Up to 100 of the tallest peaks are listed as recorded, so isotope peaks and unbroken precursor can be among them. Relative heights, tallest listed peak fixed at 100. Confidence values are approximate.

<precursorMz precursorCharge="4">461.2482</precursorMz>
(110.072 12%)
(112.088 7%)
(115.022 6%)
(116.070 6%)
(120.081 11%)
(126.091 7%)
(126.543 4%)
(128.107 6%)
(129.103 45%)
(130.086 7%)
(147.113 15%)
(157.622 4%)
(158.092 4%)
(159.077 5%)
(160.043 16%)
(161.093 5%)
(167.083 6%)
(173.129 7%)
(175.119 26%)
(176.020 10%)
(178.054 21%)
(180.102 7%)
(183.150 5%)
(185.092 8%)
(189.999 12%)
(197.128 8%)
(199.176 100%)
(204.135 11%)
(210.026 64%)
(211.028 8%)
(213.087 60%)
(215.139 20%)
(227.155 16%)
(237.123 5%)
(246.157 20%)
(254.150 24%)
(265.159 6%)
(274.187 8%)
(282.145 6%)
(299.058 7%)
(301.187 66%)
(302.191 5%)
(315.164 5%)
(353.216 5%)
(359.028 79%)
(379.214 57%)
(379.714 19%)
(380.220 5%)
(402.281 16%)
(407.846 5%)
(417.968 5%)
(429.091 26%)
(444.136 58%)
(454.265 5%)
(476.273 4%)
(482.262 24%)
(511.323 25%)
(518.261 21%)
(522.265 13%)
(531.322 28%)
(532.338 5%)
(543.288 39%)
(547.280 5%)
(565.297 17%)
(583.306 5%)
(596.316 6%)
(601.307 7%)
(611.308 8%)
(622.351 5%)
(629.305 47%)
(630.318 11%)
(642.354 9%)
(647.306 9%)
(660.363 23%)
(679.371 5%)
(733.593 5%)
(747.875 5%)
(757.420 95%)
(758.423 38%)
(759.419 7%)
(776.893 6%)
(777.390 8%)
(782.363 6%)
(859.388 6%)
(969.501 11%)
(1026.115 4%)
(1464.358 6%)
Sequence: LIEEKLM[Oxidation]PDPEEVRK
Est. probability: 99%
Not ruled out: n/a
Formula: C80H136N20O27S; Calculated monoisotopic mass: 1840.9605 Da; Bond coverage: 7 of 14; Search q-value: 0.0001; Precursor neutral mass: 1840.964 Da; Residues the ladder does not order: L1-E4, K5-M7, P8-D9, V13-R14
Assigned peaks: [(112.088, "immonium R-NH3"), (129.103, "y_1-H2O"), (130.086, "y_1-NH3"), (147.113, "y_1"), (379.214, "y_6++"), (379.714, "y_6++ isotope"), (380.220, "y_6++ 2nd isotope"), (402.281, "y_3"), (518.261, "int(EKLM[Oxidation])"), (531.322, "y_4"), (543.288, "b_9++"), (642.354, "y_5-H2O"), (660.363, "y_5"), (679.371, "y_11++"), (757.420, "y_6"), (758.423, "y_6 isotope"), (759.419, "y_6 2nd isotope"), (969.501, "y_8")]

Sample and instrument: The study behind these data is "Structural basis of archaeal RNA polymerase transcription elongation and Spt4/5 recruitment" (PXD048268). Species: Pyrococcus furiosus. Conditions of this sample: material: His-tag affinity eluate from cell lysate; genotype: His-tagged rpoD (RNA polymerase subunit D); treatment: pulldown bait: His-tagged RNA polymerase; time: 12 hours growth; medium: half-strength SME with yeast extract, peptone, pyruvate; setting: 95 °C, anaerobic. Digestion: trypsin. The peptides were measured on Q Exactive HF.